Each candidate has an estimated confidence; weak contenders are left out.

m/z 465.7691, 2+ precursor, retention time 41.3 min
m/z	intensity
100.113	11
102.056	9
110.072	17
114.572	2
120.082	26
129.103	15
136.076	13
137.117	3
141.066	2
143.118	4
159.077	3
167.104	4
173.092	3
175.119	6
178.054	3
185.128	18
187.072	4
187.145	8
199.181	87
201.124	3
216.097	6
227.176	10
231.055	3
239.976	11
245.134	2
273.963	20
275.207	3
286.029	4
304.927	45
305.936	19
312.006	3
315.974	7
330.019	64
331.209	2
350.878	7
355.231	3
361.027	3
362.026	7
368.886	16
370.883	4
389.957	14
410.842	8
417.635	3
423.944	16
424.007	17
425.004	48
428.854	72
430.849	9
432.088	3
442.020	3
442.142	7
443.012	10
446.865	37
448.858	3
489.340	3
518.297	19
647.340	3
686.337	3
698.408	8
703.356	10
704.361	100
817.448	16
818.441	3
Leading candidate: LIGEYGLR(+10), probability 99%
Calculated monoisotopic mass: 929.5210 Da | Mass error: +2.9 ppm | Explained intensity: 31% | Protein match: Small ribosomal subunit protein uS4 (RPS9, P46781)
Peak labels:
185.13: y1
355.23: y3
518.30: y4
647.34: y5
704.36: y6
817.45: y7
227.18: b2
199.18: a2
102.06: imm(E)
136.08: imm(Y)

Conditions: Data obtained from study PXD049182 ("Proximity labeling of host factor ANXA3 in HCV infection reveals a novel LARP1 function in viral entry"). Sample details: organism: Homo sapiens; hepatitis C virus; strain: Huh7.5; material: cell lysate streptavidin pull-down; extract: biotinylated proteins, streptavidin enrichment, in-gel trypsin digest. Enzyme used for proteolysis: trypsin. Tandem mass spectra were obtained on Q Exactive by means of HCD fragmentation.